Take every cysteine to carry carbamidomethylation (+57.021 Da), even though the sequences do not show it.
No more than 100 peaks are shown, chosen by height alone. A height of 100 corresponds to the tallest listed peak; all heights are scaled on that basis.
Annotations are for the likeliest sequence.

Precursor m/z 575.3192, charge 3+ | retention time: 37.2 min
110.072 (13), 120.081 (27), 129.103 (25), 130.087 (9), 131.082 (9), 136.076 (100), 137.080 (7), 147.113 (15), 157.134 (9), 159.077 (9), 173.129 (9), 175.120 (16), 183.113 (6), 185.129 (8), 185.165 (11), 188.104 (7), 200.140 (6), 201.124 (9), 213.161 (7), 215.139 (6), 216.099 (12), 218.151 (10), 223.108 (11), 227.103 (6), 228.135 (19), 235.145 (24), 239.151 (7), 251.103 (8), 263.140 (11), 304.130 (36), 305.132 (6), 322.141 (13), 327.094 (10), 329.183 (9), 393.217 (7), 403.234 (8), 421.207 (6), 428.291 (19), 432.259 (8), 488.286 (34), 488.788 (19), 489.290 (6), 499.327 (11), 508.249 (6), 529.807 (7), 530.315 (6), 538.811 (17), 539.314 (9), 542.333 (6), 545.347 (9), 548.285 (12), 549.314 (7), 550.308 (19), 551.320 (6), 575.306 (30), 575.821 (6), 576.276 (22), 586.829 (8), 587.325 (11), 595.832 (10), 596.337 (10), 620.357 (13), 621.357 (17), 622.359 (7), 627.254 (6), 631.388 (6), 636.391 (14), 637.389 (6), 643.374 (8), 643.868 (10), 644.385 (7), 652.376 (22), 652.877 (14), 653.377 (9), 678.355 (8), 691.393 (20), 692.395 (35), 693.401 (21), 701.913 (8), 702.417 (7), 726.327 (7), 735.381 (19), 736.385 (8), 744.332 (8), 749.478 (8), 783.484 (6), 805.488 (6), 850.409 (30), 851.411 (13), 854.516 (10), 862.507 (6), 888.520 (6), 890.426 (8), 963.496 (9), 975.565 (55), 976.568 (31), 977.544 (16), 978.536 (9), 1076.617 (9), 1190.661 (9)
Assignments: 110.072 imm. H, 129.103 y1-H2O, 130.087 y1-NH3, 131.082 a2, 136.076 imm. Y, 137.080 imm. Y iso1, 147.113 y1, 157.134 LA-CO internal, 159.077 b2, 185.129 LA internal, 185.165 VL-CO internal, 188.104 NT-CO internal, 200.140 y2-H2O, 201.124 y2-NH3, 213.161 VL internal, 216.099 NT internal, 218.151 y2, 223.108 SY-CO internal, 227.103 PE internal, 228.135 LN internal, 235.145 YV-CO internal, 251.103 SY internal, 263.140 YV internal, 304.130 b3-H2O, 305.132 b3-H2O iso1, 322.141 b3, 329.183 LNT internal, 393.217 a4, 421.207 b4, 428.291 y4, 488.286 y9(2+), 488.788 y9(2+) iso1, 489.290 y9(2+) iso2, 499.327 y5, 529.807 y10-H2O(2+), 538.811 y10(2+), 539.314 y10(2+) iso1, 548.285 PEIHA internal, 586.829 y11-H2O(2+), 587.325 y11-NH3(2+), 595.832 y11(2+), 596.337 y11(2+) iso1, 636.391 y6, 637.389 y6 iso1, 643.374 y12-H2O(2+), 643.868 y12-NH3(2+), 652.376 y12(2+), 652.877 y12(2+) iso1, 653.377 y12(2+) iso2, 701.913 y13(2+), 702.417 y13(2+) iso1, 749.478 y7, 975.565 y9, 976.568 y9 iso1, 1076.617 y10, 1190.661 y11
Potential peptides:
* ASYVLNTPEIHAPLAK - 99%
Elemental formula: C79H126N20O23
Share of listed intensity explained: 61%
Backbone bonds with an ion: 12 of 15
Residues the ladder does not order: A1-S2, P8-E9, P13-L14

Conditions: For digestion, trypsin was used. Setup: Orbitrap Fusion Lumos, HCD.